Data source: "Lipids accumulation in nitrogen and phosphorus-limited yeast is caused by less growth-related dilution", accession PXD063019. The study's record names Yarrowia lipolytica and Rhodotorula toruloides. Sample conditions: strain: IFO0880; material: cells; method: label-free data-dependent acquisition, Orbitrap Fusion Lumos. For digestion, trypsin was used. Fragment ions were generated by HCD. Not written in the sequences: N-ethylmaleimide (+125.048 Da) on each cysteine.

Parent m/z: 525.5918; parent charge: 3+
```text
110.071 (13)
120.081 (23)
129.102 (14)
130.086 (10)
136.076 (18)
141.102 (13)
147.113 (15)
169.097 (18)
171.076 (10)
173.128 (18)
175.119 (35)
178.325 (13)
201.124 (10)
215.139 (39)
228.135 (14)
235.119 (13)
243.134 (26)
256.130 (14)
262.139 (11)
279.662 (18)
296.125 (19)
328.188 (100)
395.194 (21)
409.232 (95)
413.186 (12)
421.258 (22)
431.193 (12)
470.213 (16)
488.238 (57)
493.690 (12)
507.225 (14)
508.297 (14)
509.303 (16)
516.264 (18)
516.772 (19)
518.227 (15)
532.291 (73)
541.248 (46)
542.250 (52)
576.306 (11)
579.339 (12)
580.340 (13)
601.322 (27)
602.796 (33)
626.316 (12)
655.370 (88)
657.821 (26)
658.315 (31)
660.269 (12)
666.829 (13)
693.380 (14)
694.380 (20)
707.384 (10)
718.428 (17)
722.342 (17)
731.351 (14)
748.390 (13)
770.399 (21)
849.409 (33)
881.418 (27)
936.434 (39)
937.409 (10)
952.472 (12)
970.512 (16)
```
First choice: IEQSM(+15.99)SLDPHFVR
Conf.: 99%
Could also be: none found
Modifications: oxidation on M5
Chemical formula: C68H107N19O22S
Monoisotopic mass: 1573.7559 Da
Precursor error: -1.5 ppm
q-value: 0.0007
Peak identities:
* 328.188 = y5 2+
* 655.370 = y5
* 215.139 = a2
* 175.119 = y1
* 602.796 = y10 2+
* 658.315 = y11-NH3 2+
* 657.821 = y11-H2O 2+
* 243.134 = b2
* 120.081 = imm(F)
* 421.258 = y3
* 770.399 = y6
* 279.662 = y4 2+
* 722.342 = y12-H2O 2+
* 970.512 = y8
* 731.351 = y12 2+
* 110.071 = imm(H)
* 666.829 = y11 2+